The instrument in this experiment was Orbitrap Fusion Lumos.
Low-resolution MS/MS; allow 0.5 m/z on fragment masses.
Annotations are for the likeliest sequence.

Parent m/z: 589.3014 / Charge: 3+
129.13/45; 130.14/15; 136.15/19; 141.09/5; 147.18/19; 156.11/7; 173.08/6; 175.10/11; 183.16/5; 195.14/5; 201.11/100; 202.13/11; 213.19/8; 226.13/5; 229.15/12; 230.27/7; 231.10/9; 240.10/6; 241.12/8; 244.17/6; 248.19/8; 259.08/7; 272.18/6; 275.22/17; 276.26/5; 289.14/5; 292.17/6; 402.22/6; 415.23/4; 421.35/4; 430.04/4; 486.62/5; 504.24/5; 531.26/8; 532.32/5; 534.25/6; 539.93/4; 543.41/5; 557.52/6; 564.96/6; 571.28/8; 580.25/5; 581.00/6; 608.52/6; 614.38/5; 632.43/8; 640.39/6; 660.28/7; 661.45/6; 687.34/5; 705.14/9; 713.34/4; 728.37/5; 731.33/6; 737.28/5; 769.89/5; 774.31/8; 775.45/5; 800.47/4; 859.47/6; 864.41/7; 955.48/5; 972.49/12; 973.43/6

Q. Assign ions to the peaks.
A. y1-18 (129.13); y1 (147.18); a2 (201.11); b2 (229.15); y2 (275.22); y5-18 (614.38); y11(2+) (640.39); y12(2+) (705.14); y6 (731.33); y7 (859.47)

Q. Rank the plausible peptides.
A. DIEESSM(+15.99)VKVELDKK
Estimated confidence: very strong

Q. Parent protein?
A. Neurofilament medium polypeptide (Nefm, P08553), residues 207 to 221.

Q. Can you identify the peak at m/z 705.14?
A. The peak at m/z 705.14 belongs to y12(2+), i.e. the last 12 residues (ESSMVKVELDKK), charge 2+.

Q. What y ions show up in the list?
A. y1, y2, y6, y7, y11 and y12.

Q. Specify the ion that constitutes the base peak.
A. You are looking at a2 at m/z 201.11, which corresponds to the first 2 residues (DI), charge 1+, minus CO.